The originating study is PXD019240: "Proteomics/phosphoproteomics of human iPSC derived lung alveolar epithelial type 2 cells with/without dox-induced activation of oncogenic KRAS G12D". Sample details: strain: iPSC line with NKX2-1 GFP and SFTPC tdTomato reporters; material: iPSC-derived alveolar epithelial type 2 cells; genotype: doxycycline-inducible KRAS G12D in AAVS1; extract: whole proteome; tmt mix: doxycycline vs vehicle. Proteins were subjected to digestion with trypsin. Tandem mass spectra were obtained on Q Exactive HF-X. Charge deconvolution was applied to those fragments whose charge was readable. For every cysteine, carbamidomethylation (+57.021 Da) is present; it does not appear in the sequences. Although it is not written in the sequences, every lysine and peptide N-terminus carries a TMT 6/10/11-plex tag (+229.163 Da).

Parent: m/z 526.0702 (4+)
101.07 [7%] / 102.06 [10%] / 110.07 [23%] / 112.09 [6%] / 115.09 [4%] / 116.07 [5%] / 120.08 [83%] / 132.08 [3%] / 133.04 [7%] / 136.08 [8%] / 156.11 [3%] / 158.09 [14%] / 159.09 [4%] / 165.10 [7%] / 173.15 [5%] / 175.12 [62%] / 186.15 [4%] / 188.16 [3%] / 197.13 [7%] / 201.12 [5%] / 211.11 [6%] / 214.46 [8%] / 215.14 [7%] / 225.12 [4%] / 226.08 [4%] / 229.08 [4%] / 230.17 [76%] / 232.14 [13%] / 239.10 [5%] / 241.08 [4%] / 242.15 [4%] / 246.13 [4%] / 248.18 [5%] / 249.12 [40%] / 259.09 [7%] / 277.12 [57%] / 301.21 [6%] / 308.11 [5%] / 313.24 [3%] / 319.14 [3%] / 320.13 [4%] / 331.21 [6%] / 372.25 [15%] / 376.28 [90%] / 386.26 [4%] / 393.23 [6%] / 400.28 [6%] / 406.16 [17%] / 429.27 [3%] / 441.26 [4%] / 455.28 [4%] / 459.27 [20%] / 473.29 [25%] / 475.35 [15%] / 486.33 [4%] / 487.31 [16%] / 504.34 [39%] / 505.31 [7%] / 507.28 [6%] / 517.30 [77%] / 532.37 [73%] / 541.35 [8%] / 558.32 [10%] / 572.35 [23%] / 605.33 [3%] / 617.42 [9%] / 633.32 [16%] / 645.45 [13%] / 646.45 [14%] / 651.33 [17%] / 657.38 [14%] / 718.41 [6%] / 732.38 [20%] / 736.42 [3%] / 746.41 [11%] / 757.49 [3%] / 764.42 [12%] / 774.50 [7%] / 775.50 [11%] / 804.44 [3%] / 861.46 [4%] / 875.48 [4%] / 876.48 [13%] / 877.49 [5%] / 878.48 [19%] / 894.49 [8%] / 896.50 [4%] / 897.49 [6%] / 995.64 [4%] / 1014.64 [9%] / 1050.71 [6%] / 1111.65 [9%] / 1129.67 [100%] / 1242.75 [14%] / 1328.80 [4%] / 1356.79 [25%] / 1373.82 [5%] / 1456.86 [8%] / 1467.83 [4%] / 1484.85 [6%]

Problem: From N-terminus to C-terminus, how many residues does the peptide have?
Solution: The peptide has 13 residues.

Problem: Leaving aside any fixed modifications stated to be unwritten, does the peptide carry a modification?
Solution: Nope.

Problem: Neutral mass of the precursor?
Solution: Mass (neutral) 2100.252 Da, computed as (m/z − 1.00728) × 4.

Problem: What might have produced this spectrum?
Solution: AATPSKDINQLQK
How sure: high

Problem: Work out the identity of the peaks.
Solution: imm(Q) = 101.07, intact tag = 230.17, b(1)+ = 301.21, b(2)+ = 372.25, y(1)+ = 376.28, b(3)-H2O+ = 455.28, b(3)+ = 473.29, y(2)-H2O+ = 486.33, y(2)-NH3+ = 487.31, y(2)+ = 504.34, y(3)+ = 617.42, b(5)+ = 657.38, b(6)+ = 1014.64, b(7)-H2O+ = 1111.65, b(7)+ = 1129.67, b(8)+ = 1242.75, a(9)+ = 1328.80, b(9)+ = 1356.79, a(10)+ = 1456.86, b(10)-NH3+ = 1467.83, b(10)+ = 1484.85

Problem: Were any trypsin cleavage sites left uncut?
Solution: 1 (after K6).